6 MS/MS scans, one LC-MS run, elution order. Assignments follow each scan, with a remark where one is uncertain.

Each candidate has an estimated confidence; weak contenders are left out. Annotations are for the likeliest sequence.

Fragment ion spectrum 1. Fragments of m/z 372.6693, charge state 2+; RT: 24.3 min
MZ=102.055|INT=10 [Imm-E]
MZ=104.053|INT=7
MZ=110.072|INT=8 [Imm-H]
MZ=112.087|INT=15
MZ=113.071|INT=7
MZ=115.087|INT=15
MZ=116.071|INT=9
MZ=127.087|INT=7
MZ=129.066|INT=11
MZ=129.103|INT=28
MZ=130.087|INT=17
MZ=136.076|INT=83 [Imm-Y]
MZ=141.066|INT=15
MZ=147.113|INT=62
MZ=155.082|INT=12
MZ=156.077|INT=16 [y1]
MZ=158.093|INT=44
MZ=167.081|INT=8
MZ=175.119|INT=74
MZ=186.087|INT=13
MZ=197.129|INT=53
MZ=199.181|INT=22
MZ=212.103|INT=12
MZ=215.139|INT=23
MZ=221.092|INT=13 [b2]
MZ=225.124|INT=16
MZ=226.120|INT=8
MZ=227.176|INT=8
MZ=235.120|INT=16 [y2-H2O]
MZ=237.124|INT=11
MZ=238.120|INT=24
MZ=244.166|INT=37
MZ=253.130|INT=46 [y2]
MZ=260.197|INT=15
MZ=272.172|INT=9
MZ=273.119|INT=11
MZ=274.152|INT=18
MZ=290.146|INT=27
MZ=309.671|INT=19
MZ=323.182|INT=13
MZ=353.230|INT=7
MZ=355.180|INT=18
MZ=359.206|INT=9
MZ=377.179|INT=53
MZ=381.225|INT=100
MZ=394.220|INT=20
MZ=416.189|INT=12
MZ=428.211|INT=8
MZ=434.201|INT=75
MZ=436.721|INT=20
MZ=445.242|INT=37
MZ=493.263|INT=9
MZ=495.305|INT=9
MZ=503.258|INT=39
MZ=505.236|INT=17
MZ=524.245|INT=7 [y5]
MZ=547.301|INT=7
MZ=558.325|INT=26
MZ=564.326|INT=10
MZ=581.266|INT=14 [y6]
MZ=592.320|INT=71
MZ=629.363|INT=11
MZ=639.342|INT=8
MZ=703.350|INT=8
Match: YGAAEPH
Estimated confidence: doubtful

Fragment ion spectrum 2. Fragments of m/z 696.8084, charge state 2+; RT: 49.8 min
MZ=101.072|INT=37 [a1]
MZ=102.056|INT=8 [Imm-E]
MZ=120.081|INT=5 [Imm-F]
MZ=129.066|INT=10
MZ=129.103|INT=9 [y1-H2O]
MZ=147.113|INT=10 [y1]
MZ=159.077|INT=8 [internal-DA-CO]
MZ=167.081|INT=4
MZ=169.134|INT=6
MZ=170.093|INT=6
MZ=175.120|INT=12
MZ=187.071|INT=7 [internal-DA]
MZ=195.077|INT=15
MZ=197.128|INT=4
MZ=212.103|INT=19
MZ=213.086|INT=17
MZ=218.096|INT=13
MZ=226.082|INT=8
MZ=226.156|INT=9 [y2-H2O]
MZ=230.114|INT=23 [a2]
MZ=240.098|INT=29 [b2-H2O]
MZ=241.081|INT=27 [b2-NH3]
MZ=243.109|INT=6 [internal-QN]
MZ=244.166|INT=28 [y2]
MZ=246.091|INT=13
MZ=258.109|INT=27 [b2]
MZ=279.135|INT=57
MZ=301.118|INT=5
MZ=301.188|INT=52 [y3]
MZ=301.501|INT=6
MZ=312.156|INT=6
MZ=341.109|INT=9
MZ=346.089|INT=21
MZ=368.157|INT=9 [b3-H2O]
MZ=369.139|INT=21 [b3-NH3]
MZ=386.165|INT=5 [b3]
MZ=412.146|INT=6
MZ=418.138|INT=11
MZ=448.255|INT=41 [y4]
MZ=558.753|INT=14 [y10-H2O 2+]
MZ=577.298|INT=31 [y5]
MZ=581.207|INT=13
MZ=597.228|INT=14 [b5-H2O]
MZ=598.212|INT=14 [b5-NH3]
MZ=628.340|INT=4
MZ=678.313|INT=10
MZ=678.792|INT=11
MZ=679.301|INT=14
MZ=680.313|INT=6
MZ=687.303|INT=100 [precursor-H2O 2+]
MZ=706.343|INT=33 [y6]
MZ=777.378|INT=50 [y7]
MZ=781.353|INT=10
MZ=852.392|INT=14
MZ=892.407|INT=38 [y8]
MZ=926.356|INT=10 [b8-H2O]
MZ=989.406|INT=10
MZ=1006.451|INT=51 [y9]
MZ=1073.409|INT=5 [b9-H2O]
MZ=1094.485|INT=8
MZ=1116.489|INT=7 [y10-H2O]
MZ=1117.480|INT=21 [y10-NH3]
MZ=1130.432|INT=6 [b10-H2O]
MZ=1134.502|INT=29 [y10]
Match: QEQNDAEEFGPK selected as M+1
Estimated confidence: confident

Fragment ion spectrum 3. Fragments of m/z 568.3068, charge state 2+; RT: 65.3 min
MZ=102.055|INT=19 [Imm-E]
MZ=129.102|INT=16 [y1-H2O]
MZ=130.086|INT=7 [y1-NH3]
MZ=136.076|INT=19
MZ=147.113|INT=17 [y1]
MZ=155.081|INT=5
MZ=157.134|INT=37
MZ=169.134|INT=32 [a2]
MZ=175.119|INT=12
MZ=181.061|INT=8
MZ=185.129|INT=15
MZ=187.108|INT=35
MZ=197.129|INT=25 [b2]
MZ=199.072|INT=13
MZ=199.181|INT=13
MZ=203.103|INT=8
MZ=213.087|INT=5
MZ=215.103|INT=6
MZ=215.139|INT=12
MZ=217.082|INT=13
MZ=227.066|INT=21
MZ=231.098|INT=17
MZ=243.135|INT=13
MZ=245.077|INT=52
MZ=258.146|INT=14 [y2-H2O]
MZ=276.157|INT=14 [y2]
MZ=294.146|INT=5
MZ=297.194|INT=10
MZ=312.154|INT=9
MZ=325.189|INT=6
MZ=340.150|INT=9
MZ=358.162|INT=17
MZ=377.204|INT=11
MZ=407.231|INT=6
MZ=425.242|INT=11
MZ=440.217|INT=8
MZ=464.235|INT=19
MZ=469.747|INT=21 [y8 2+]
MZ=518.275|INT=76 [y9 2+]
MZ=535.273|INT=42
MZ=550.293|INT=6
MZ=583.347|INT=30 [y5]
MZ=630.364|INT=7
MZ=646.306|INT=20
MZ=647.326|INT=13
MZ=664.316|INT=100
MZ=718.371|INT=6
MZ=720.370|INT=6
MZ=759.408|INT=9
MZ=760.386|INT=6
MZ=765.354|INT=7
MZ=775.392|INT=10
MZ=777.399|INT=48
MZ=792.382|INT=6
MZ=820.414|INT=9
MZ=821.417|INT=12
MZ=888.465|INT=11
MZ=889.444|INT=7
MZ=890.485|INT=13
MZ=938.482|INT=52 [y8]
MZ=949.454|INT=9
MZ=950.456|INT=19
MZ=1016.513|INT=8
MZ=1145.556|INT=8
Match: VPPEEPPLEK selected as M+1
Estimated confidence: confident

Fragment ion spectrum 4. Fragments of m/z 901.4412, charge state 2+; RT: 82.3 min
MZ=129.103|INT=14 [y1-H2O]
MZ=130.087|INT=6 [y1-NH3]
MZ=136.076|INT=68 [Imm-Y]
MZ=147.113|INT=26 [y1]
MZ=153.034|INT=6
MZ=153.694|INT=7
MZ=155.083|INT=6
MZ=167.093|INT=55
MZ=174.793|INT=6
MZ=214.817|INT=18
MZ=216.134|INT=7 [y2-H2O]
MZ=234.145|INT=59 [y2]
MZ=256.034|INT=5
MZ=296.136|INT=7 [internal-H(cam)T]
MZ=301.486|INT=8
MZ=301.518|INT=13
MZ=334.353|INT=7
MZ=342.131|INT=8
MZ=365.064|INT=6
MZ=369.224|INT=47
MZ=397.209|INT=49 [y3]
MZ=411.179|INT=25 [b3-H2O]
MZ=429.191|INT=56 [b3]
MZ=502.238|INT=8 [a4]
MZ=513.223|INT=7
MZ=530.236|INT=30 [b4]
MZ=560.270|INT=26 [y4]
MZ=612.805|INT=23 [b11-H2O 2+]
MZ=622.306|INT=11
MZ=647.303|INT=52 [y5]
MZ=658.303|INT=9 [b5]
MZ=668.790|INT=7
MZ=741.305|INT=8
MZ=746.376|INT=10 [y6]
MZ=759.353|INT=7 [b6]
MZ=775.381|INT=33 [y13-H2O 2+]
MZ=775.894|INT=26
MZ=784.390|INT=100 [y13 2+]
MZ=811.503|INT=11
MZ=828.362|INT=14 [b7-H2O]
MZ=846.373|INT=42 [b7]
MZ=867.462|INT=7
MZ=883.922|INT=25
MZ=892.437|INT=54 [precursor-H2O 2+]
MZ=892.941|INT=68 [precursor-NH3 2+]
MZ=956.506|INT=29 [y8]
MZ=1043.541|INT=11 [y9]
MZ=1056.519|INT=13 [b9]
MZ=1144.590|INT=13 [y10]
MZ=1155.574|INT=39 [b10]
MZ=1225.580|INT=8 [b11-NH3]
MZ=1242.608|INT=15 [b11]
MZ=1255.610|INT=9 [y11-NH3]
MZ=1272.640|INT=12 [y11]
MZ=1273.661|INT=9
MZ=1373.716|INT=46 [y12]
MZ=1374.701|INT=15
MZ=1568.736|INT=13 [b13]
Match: AYH(cam)TQTSPLVSYYSK
Estimated confidence: leaning

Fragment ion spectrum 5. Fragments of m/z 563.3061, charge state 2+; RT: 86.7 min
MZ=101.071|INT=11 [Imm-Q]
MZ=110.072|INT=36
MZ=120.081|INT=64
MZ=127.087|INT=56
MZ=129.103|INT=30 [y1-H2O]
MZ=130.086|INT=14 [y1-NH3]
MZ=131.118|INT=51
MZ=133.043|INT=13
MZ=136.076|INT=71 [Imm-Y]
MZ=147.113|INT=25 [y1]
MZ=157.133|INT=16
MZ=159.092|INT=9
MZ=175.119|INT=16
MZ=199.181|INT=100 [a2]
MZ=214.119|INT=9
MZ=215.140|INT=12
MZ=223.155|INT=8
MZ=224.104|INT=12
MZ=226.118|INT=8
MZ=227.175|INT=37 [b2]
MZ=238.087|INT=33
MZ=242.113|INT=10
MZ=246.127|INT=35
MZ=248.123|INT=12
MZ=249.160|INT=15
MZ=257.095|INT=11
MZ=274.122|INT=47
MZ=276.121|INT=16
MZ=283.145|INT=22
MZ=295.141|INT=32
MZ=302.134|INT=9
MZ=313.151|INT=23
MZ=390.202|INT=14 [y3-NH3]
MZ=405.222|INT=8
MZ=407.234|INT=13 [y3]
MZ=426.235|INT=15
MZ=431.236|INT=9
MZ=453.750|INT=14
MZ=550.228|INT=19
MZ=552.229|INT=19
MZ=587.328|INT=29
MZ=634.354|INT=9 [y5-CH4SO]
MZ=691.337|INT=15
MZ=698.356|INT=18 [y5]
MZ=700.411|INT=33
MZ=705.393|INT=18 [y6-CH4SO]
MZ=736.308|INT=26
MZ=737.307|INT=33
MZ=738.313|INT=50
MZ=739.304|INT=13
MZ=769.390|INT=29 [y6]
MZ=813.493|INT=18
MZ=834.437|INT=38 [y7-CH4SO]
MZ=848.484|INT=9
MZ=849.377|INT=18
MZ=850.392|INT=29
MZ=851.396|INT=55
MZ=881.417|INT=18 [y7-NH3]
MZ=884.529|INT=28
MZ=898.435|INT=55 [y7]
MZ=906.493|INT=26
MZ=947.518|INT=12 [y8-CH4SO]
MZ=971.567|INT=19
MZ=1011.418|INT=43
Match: ILEAYQM(ox)LK selected as M+1
Estimated confidence: confident

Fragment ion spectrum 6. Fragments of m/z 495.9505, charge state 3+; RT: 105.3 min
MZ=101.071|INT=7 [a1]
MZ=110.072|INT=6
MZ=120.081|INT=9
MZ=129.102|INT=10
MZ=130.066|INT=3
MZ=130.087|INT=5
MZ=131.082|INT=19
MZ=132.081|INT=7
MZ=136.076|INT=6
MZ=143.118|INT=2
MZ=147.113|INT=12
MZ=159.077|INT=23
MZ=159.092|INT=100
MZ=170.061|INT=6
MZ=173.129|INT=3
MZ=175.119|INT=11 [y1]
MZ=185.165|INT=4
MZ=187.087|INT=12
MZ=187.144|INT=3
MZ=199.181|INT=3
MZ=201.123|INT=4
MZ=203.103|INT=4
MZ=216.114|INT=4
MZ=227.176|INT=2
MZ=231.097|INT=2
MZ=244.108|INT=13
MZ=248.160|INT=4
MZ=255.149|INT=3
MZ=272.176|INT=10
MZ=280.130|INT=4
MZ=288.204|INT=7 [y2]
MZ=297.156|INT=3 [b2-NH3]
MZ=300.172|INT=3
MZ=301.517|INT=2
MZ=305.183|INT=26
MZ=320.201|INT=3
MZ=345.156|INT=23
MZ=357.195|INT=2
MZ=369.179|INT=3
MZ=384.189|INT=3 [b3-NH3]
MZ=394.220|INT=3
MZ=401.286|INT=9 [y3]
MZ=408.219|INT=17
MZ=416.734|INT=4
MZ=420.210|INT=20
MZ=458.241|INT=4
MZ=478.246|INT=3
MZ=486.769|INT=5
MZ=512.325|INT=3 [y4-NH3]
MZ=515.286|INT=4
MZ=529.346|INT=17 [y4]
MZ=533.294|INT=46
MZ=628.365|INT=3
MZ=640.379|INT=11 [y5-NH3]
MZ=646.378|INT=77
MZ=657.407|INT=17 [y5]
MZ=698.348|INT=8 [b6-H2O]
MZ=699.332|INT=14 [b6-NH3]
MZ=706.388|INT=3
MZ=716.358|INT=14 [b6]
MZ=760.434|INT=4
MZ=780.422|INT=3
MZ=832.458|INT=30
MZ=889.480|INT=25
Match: QK(cam)SLSDIQQIIR
Estimated confidence: tentative
Runners-up: (cam)-QKSLSDIQQIIR (doubtful)
These differ only in where the modification sits.

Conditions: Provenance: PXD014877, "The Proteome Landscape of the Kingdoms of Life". Sample conditions: organism: Gallus gallus; fraction: high-pH fraction 7. Digestion of the proteins employed trypsin. The mass spectrometer used was Q Exactive, with HCD as the fragmentation method.